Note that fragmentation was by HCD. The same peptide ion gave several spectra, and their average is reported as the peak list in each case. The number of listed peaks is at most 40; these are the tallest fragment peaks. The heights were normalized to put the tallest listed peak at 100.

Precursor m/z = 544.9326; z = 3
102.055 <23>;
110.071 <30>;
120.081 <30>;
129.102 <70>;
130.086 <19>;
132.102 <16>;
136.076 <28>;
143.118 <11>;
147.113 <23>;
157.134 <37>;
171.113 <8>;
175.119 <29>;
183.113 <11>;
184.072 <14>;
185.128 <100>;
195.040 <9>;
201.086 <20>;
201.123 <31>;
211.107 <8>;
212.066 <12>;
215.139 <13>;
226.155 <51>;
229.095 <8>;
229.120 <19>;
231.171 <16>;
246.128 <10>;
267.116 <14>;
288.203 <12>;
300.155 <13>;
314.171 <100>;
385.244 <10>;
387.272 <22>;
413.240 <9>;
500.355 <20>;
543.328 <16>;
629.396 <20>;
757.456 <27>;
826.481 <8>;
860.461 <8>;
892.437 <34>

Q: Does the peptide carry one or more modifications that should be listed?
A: Nope.

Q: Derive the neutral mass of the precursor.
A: Using (m/z − 1.00728) × 3, the mass is 1631.776 Da.

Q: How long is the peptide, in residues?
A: The peptide has 15 residues.

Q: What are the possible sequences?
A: NNESCPKCGAELVIR, confident, 99%

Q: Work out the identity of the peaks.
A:
| m/z | ion |
|---|---|
| 102.055 | imm. E |
| 175.119 | y1 |
| 212.066 | b2-NH3 |
| 229.095 | b2 |
| 288.203 | y2 |
| 387.272 | y3 |
| 500.355 | y4 |
| 629.396 | y5 |
| 757.456 | y7 |
| 860.461 | y8 |

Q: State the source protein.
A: Uncharacterized protein YrdD (yrdD, P45771), residues 11 to 25.

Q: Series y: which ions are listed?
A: y1, y2, y3, y4, y5, y7 and y8.

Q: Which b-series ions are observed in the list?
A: b2.

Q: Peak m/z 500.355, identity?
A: m/z 500.355 is labelled y4, which refers to the last 4 residues (LVIR), charge 1+.